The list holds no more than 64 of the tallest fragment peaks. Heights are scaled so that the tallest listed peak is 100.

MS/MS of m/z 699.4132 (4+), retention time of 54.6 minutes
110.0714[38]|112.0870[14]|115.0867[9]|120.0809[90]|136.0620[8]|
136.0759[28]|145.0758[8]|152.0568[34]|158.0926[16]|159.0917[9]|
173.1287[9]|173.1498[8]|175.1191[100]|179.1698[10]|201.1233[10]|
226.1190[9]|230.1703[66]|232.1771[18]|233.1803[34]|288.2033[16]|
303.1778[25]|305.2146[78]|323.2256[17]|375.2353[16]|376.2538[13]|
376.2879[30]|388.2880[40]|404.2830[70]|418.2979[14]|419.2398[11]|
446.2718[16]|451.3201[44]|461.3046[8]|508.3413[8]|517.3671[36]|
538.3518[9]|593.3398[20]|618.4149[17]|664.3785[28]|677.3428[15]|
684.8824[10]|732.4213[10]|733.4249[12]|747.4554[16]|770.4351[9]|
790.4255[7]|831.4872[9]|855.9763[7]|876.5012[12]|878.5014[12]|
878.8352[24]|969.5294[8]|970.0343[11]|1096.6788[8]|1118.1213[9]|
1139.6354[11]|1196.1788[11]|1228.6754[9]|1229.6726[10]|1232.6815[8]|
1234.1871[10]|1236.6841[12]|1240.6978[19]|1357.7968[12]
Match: [TMTpro]-VITEEEK[TMTpro]NFK[TMTpro]AFASLR, probability 0.99
Modified residues: a TMTpro tag on the N-terminus, a TMTpro tag on K7 and a TMTpro tag on K10
Theoretical neutral mass: 2793.6211 Da
Mass error: +0.9 ppm
Explained intensity: 47%
Cleavages seen: 13 of 15
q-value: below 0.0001
Protein match: Large ribosomal subunit protein eL13 (RPL13, P26373)
Species: Homo sapiens
Precursor neutral mass: 2793.624 Da
Residues the ladder does not order: E6-K7, N8-F9
Assigned peaks:
110.0714[38] n/a|112.0870[14] R-NH3 immonium|115.0867[9] n/a|120.0809[90] F immonium|136.0620[8] n/a|
136.0759[28] n/a|145.0758[8] n/a|152.0568[34] n/a|158.0926[16] y1-NH3|159.0917[9] n/a|
173.1287[9] n/a|173.1498[8] n/a|175.1191[100] y1|179.1698[10] n/a|201.1233[10] n/a|
226.1190[9] n/a|230.1703[66] n/a|232.1771[18] n/a|233.1803[34] n/a|288.2033[16] y2|
303.1778[25] n/a|305.2146[78] intact tag|323.2256[17] n/a|375.2353[16] y3|376.2538[13] n/a|
376.2879[30] a1|388.2880[40] n/a|404.2830[70] b1|418.2979[14] n/a|419.2398[11] n/a|
446.2718[16] y4|451.3201[44] n/a|461.3046[8] n/a|508.3413[8] n/a|517.3671[36] b2|
538.3518[9] n/a|593.3398[20] y5|618.4149[17] b3|664.3785[28] y6|677.3428[15] n/a|
684.8824[10] n/a|732.4213[10] n/a|733.4249[12] n/a|747.4554[16] b4|770.4351[9] n/a|
790.4255[7] n/a|831.4872[9] n/a|855.9763[7] n/a|876.5012[12] b5|878.5014[12] n/a|
878.8352[24] n/a|969.5294[8] n/a|970.0343[11] n/a|1096.6788[8] y7|1118.1213[9] n/a|
1139.6354[11] y14++|1196.1788[11] y15++|1228.6754[9] n/a|1229.6726[10] n/a|1232.6815[8] n/a|
1234.1871[10] n/a|1236.6841[12] n/a|1240.6978[19] n/a|1357.7968[12] y9

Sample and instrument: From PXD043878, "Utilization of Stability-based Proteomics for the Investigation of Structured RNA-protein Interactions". The sample was obtained from Homo sapiens. The proteins underwent trypsin digestion. MS instrument: Orbitrap Exploris 480 | fragmentation: HCD.